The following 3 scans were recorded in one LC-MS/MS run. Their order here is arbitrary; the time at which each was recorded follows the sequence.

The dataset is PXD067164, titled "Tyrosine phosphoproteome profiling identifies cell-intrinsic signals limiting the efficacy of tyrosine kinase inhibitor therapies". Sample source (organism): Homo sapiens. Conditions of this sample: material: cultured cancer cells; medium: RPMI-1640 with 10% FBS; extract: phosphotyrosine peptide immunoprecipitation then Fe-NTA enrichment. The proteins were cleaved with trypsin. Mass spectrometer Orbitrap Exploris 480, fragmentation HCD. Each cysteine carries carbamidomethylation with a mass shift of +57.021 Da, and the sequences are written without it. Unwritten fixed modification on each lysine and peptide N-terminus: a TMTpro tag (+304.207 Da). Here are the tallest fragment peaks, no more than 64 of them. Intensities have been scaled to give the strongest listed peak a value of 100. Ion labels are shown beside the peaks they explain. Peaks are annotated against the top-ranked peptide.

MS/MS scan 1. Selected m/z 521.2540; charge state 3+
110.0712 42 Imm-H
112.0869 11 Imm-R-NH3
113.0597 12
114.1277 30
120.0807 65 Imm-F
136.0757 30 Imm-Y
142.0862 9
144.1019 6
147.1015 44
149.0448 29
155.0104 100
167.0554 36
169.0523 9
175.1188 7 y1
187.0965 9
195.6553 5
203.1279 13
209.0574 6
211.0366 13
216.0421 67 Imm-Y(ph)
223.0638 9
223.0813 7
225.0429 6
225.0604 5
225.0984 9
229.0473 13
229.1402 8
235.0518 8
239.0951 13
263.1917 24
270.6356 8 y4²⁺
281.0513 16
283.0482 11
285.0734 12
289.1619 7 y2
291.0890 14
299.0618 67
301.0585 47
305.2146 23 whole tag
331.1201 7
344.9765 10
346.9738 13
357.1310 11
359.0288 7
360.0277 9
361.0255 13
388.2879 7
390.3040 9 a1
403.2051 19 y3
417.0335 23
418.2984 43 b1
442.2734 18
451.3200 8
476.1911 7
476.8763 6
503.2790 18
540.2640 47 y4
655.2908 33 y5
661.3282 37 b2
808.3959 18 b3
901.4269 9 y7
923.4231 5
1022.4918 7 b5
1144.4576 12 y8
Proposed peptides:
- IY(+79.97)FVDHNNR (prob. 0.99)
Recorded at 64.5 min

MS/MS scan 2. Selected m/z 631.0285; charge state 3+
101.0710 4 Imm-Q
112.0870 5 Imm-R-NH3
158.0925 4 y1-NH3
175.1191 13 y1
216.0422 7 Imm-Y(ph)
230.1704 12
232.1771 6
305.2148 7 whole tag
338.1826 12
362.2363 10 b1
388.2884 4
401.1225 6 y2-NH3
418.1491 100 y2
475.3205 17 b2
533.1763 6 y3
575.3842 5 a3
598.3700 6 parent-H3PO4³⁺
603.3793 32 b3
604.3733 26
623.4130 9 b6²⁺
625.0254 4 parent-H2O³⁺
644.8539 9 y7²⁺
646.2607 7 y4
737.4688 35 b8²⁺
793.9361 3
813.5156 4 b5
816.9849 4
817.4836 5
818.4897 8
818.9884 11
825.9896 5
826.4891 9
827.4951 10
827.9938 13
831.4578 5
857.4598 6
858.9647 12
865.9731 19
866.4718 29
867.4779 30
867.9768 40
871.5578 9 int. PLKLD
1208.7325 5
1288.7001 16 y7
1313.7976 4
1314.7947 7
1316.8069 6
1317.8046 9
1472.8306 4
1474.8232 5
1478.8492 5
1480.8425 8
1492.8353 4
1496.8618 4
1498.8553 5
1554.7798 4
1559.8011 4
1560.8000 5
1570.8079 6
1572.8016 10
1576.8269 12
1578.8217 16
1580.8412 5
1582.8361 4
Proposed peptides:
- GLQPLKLDY(+79.97)R (prob. 0.99)
Recorded at 84.4 min

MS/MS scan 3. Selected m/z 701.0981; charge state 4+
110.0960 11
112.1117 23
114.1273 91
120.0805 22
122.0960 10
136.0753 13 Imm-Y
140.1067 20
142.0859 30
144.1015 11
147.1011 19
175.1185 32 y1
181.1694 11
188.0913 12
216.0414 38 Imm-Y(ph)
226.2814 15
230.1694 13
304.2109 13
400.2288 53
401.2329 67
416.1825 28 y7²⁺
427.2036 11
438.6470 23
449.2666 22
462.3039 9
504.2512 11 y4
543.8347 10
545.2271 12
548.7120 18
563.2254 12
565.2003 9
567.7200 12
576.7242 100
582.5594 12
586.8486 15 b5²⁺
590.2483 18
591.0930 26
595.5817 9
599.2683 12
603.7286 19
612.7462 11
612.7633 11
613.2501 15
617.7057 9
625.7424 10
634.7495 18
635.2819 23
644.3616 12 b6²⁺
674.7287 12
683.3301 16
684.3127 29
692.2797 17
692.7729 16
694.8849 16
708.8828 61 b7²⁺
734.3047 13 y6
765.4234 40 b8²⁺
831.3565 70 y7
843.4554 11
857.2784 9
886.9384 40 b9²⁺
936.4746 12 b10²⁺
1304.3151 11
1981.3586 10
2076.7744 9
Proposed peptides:
- QKGYSDEIY(+79.97)VVPDDSQNR (prob. 0.99)
Recorded at 71.5 min